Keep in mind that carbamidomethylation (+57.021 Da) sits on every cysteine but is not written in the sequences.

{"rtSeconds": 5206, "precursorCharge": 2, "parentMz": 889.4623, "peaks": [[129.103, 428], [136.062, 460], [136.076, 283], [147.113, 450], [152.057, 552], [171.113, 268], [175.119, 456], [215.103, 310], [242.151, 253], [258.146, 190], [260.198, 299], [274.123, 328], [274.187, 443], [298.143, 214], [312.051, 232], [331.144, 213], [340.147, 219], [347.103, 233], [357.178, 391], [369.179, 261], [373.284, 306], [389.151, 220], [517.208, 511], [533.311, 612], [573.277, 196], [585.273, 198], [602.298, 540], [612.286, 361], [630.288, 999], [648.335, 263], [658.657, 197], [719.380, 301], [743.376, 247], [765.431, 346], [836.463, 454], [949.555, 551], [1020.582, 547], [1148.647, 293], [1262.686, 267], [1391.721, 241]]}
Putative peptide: VDATENQALASKFEVR [0.99]
Modified residues: none; Chemical formula: C76H124N22O27; Mass error: +5.3 ppm; Intensity explained: 31%; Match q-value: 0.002; Neutral mass: 1776.910 Da
Assigned peaks:
y8: 949.555
y9: 1020.582
y1: 175.119
y7: 836.463
y2: 274.187
y6: 765.431
b2: 215.103
y10: 1148.647
y11: 1262.686
b4-H2O: 369.179
y12: 1391.721
a3: 258.146

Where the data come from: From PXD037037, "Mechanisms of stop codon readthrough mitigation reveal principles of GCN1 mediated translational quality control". The study covers Caenorhabditis elegans and Homo sapiens. Enzyme used for proteolysis: trypsin. The mass spectrometer used was Q Exactive HF, with HCD as the fragmentation method.